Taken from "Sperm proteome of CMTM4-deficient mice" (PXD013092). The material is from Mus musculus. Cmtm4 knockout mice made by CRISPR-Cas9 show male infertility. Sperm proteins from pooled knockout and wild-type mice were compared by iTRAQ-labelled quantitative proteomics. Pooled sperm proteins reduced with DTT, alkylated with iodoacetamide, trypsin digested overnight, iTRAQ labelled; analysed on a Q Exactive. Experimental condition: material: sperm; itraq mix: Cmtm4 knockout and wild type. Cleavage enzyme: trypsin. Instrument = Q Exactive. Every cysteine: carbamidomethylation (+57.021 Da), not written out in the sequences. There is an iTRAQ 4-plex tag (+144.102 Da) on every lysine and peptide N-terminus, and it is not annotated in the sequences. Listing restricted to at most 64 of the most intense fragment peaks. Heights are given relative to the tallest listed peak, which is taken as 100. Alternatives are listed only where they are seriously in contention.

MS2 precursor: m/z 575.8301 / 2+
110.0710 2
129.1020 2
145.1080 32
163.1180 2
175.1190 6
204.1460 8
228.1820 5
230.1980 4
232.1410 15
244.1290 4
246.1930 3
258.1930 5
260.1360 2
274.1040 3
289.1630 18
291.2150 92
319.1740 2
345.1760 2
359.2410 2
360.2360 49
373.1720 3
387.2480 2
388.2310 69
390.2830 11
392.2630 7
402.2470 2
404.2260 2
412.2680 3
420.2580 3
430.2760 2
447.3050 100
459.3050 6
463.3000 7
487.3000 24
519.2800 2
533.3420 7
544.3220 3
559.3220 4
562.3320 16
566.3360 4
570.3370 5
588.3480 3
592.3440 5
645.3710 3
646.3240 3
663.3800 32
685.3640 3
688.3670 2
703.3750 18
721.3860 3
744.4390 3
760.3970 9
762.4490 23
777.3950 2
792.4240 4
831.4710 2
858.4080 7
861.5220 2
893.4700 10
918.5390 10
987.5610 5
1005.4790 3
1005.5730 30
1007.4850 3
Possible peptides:
- ITAEEATK (confident)
Calculated monoisotopic mass: 1149.6485 Da
Precursor mass error: -2.5 ppm
Bond coverage: 7 of 7
Measured neutral mass: 1149.646 Da
Stretches of unproven order: none
Peaks accounted for: {"291.2150": "y1", "392.2630": "y2", "463.3000": "y3", "592.3440": "y4", "721.3860": "y5", "792.4240": "y6", "893.4700": "y7", "258.1930": "b1", "359.2410": "b2", "430.2760": "b3", "559.3220": "b4", "688.3670": "b5", "703.3750": "y5-H2O", "412.2680": "b3-H2O", "230.1980": "a1", "145.1080": "whole tag"}